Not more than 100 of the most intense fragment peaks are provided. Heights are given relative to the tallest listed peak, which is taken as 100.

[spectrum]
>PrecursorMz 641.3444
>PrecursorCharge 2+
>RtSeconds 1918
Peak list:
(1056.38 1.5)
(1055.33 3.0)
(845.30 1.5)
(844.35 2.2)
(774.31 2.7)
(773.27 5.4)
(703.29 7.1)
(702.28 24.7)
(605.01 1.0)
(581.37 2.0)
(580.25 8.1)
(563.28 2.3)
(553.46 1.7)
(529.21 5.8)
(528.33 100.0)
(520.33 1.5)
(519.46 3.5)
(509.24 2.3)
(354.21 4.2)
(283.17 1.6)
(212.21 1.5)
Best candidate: LLPNAAPSNTQR [0.90]
Elemental formula: C54H92N18O18
Precursor error: -7.4 ppm
Intensity explained: 88%
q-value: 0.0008
Species: Pseudomonas putida
Peak assignments: y10++ 528.33, y6+ 702.28, b6+ 580.25, y6+ isotope 703.29, y7+ 773.27, y10+ 1055.33, y7+ isotope 774.31, b5+ 509.24, b6-NH3+ 563.28, y8+ 844.35, b6+ isotope 581.37, y10+ isotope 1056.38

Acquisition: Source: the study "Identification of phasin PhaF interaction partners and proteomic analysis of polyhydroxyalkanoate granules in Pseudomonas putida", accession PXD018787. The sample material stems from Pseudomonas putida KT2440. Sample details: strain: KT2440; material: PHA granules; medium: M63 nitrogen-limited minimal medium with 15 mM sodium octanoate; time: 24 hours; extract: glycerol gradient granule isolation. Digest: trypsin. Precursors were fragmented using CID; instrument: LTQ Orbitrap Velos. Fragments were measured at unit resolution, so match them within 0.5 m/z.